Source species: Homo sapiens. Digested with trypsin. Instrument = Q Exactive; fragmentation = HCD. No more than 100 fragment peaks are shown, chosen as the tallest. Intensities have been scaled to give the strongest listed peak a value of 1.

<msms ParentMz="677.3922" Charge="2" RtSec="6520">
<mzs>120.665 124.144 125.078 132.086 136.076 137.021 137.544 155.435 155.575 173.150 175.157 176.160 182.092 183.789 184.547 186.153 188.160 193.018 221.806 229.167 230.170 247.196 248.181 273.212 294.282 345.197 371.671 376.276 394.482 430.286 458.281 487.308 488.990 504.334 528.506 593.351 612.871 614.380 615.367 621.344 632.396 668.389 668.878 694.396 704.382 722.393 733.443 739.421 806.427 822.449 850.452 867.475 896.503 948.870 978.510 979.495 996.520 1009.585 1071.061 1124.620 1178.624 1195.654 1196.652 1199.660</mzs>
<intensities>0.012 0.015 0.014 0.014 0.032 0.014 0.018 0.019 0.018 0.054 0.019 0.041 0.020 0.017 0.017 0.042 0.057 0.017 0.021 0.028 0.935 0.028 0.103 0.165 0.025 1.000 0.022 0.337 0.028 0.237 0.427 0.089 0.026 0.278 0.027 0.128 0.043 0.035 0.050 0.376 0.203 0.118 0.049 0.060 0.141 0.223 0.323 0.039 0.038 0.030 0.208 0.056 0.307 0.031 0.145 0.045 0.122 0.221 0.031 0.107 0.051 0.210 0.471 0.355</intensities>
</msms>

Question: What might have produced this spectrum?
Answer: [TMT6plex]-DLYTQQK[TMT6plex]
Reliability: 0.99

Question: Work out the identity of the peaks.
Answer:
376.28: y1
504.33: y2
632.40: y3
733.44: y4
896.50: y5
1009.59: y6
345.20: b1
458.28: b2
621.34: b3
722.39: b4
850.45: b5
978.51: b6
487.31: y2-NH3
614.38: y3-H2O
615.37: y3-NH3
704.38: b4-H2O
430.29: a2
593.35: a3
694.40: a4
668.39: parent-H2O 2+
668.88: parent-NH3 2+
136.08: Y immonium
230.17: intact tag

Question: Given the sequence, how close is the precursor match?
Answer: m/z calculated: 677.3926. Resulting error: -0.5 ppm.

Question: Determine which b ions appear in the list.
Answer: b1, b2, b3, b4, b5 and b6.